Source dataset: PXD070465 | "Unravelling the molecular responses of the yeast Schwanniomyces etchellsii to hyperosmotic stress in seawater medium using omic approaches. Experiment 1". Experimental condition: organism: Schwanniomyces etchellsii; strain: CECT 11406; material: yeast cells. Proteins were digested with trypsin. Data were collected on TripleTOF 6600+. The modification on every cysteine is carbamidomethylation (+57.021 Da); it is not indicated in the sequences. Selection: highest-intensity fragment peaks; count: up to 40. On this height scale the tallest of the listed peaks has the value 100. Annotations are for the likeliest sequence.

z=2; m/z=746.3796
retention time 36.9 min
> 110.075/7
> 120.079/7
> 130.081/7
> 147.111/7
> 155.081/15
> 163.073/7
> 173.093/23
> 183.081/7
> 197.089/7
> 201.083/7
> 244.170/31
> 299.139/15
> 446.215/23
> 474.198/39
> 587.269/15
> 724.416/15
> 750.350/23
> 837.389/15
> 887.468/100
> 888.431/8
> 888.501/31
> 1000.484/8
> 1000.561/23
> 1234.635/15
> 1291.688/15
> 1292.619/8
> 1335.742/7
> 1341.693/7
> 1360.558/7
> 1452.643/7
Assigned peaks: 147.111 y1 | 244.170 y2 | 724.416 y6 | 887.468 y7 | 1000.561 y8 | 1234.635 y10 | 1291.688 y11 | 201.083 b2 | 183.081 b2-18 | 474.198 b5-18 | 750.350 b7-18 | 837.389 b8-18 | 173.093 a2 | 120.079 Imm-F
Possible peptides: {"EAGSFIYSFFVPK": "very strong"}
Molecular formula: C74H102N14O19
Calculated monoisotopic mass: 1490.7446 Da
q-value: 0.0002
Measured neutral mass: 1490.745 Da
Order not shown by the fragments: E1-A2, S4-F5, S8-V11